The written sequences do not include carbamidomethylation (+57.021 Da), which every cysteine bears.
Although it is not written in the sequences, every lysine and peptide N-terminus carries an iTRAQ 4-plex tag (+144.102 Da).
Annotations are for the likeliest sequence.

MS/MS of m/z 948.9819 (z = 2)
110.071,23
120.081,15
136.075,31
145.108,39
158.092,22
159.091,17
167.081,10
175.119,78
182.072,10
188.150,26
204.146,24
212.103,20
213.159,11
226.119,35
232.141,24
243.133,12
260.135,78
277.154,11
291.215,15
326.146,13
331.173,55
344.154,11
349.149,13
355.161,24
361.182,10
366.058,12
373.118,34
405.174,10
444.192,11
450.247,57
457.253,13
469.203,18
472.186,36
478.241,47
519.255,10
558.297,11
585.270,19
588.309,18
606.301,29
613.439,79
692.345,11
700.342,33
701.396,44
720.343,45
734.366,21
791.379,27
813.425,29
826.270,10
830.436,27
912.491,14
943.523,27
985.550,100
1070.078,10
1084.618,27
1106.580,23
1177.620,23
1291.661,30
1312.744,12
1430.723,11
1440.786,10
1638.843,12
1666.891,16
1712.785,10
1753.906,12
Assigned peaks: y1 +R = 175.119, y3 +GE = 361.182, y6 +GGL = 588.309, y7 +L = 701.396, y8 +E = 830.436, y9 +L = 943.523, y10 +Y = 1106.580, y11 +A = 1177.620, y12 +N = 1291.661, b1 +D = 260.135, b2 +A = 331.173, b3 +F = 478.241, b4 +Q = 606.301, b5 +N = 720.343, b6 +A = 791.379, y1-NH3 = 158.092, y3-NH3 = 344.154, a1 = 232.141, a3 = 450.247, a5 = 692.345, internal LE = 243.133, internal YL = 277.154, internal NAY = 349.149, imm. F = 120.081, imm. Y = 136.075, tag ion = 145.108
Peptide candidates: {"DAFQNAYLELGGLGER": "firm"}
Modifications: only the fixed ones
Calculated mass: 1895.9499 Da
Error: -0.4 ppm
Share of listed intensity explained: 50%
Organism: Mus musculus

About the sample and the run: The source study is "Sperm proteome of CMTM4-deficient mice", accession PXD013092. The sample material stems from Mus musculus. Conditions of this sample: material: sperm; itraq mix: Cmtm4 knockout and wild type. The protease used was trypsin. MS/MS acquired on Q Exactive.